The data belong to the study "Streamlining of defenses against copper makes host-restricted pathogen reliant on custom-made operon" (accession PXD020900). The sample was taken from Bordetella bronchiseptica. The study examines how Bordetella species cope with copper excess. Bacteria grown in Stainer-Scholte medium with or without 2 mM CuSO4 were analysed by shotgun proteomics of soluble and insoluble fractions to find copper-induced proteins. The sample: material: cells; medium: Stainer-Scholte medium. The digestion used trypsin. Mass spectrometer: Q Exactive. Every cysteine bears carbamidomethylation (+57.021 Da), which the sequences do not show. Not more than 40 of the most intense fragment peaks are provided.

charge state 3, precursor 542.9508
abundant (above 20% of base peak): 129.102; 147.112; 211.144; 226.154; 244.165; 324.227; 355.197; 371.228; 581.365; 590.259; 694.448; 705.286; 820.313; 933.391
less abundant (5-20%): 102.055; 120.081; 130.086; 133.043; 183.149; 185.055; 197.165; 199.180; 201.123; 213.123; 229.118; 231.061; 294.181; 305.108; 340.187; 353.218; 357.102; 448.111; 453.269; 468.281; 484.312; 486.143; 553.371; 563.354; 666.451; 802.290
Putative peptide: KLEPILIDDGCEPK
Reliability: confident, 99%
Close rivals: -
Calculated monoisotopic mass: 1625.8335 Da
Intensity explained: 88%
Bonds covered: 9 of 13
Organism: Bordetella bronchiseptica
Measured neutral mass: 1625.831 Da
Assignments: 102.06 = imm(E); 129.10 = y1-H2O; 130.09 = y1-NH3; 133.04 = imm(C(cam)); 147.11 = y1; 183.15 = int PI-CO; 201.12 = int ID-CO; 211.14 = int PI; 226.15 = y2-H2O; 229.12 = int ID; 231.06 = int DD; 244.17 = y2; 324.23 = int PIL; 340.19 = int LEP; 353.22 = b3-H2O; 355.20 = y3-H2O; 371.23 = b3; 448.11 = int DDGC; 453.27 = b8-NH3²⁺; 468.28 = b4; 553.37 = a5; 563.35 = b5-H2O; 581.37 = b5; 590.26 = y5; 666.45 = a6; 694.45 = b6; 705.29 = y6; 820.31 = y7; 933.39 = y8